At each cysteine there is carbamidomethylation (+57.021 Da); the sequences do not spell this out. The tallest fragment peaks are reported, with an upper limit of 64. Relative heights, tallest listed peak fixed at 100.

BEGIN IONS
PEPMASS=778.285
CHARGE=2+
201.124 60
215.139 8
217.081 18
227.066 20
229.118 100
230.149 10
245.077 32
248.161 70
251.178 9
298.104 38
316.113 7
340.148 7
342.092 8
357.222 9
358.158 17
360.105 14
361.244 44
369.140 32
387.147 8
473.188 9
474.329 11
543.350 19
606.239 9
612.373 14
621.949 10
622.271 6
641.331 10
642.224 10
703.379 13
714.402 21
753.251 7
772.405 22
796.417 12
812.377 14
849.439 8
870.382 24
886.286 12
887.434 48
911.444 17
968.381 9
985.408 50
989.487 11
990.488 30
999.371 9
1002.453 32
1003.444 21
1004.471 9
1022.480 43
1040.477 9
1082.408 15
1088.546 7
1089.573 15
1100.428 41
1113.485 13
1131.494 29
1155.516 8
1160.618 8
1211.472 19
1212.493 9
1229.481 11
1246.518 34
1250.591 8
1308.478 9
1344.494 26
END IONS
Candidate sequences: {"LDEDDS[+79.9663]CS[+79.9663]LLTK": "very strong"}
Elemental formula: C56H96N14O31P2S
Theoretical neutral mass: 1554.5562 Da
Bond coverage: 7 of 11
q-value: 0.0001
Protein match: Claspin (CLSPN, Q9HAW4)
Position in protein: 757-768
Species: Homo sapiens
Observed mass: 1554.555 Da
Peak identities: a2 (201.124), internal-LT (215.139), internal-DE-CO (217.081), internal-DE-H2O (227.066), b2 (229.118), y2-H2O (230.149), internal-DE (245.077), y2 (248.161), b3-H2O (340.148), internal-DED-H2O (342.092), b3 (358.158), internal-DED (360.105), y3 (361.244), b4 (473.188), y4 (474.329), y5-H3PO4 (543.350), y5 (641.331), y6-H3PO4 (703.379), y7-H3PO4 (870.382), y8-H3PO4 (985.408), y9-H3PO4 (1100.428), y10-H3PO4 (1229.481), y11-H3PO4 (1344.494)

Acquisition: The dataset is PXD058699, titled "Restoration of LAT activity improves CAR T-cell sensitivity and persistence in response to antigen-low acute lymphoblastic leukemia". Sample species: Homo sapiens. The protease here was trypsin. The mass spectrometer was Q Exactive HF-X. Fragments with a clear isotope pattern were recalculated as singly charged ions.